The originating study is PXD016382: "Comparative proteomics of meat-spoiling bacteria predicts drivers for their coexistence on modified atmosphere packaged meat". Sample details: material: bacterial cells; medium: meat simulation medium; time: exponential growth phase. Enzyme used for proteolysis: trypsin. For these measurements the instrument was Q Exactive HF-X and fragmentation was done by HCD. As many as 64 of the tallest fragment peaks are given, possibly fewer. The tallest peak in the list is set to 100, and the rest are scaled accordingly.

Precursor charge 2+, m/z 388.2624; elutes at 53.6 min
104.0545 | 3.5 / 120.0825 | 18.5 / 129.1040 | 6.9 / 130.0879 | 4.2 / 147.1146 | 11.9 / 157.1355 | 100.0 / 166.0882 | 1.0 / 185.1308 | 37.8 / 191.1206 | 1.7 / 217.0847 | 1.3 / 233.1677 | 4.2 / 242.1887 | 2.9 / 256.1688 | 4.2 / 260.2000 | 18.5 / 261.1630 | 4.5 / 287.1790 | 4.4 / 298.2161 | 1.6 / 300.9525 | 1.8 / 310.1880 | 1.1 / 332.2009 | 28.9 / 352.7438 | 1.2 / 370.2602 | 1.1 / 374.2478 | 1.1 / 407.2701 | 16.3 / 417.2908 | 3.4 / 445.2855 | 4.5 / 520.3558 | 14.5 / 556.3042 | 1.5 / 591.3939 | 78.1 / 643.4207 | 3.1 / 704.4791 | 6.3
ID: ALIAFIK, 0.85
Molecular formula: C39H66N8O8 | Monoisotopic mass: 774.5004 Da | Matched intensity: 89% | Cleavages seen: 6 of 6 | Precursor neutral mass: 774.510 Da | Order taken from the database: none
Ions assigned: Imm-F 120.0825, y1-18 129.1040, y1-17 130.0879, y1 147.1146, a2 157.1355, b2 185.1308, int FI-28 233.1677, y2-18 242.1887, y2 260.2000, int FI 261.1630, b3 298.2161, int IAF 332.2009, y6(2+) 352.7438, y3 407.2701, int LIAF 445.2855, y5 591.3939, y6 704.4791